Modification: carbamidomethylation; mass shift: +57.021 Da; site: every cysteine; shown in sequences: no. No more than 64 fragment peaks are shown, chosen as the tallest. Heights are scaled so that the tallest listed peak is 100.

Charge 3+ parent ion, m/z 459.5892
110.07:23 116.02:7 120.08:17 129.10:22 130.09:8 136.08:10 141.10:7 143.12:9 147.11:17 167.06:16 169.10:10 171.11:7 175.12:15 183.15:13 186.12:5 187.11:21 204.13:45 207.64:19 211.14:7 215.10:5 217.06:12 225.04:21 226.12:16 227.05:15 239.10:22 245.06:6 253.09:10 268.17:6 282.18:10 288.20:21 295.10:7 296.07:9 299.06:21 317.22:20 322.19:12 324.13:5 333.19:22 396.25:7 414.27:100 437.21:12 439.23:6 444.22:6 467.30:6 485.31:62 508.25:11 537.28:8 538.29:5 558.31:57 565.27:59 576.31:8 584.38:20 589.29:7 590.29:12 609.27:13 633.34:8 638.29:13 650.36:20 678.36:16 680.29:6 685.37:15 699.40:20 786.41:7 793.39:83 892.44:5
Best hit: LAHDAGLDVAPLGK, probability 0.99
Mods: none
Formula: C61H101N17O19
Calculated monoisotopic mass: 1375.7460 Da
Error: -0.1 ppm
Intensity explained: 62%
Neutral mass: 1375.746 Da
Order not fixed by the main ion series: L1-H3
What each peak is: y1 +K (147.11), y2 +G (204.13), y3 +L (317.22), y4 +P (414.27), y4^2 (207.64), y5 +A (485.31), y6 +V (584.38), y7 +D (699.40), b3 +LAH (322.19), b4 +D (437.21), b5 +A (508.25), b6 +G (565.27), b7 +L (678.36), b8 +D (793.39), y1-18 (129.10), y1-17 (130.09), y2-18 (186.12), y2-17 (187.11), a6 (537.28), a7 (650.36), internal-AP-28 (141.10), internal-GL-28 (143.12), internal-AP (169.10), internal-GL (171.11), internal-PL-28 (183.15), internal-PL (211.14), internal-DV (215.10), internal-HD (253.09), internal-VAP (268.17), internal-APL (282.18), internal-AHD (324.13), imm. H (110.07)

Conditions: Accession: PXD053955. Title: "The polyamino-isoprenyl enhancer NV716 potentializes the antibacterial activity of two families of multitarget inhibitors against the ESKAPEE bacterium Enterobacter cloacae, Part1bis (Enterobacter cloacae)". The biological material was derived from Enterobacter cloacae. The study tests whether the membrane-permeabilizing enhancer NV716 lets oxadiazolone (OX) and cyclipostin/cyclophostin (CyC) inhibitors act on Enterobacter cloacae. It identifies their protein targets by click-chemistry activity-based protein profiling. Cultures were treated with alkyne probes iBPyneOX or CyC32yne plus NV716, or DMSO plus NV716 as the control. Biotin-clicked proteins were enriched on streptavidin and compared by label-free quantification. The sample: strain: ATCC 23355; material: cell lysate; extract: streptavidin enrichment of click-labelled proteins. Digestion protease: trypsin. The data come from Q Exactive Plus. Peaks come from MaxQuant's processed lists, in which most multiply charged fragments are given as 1+.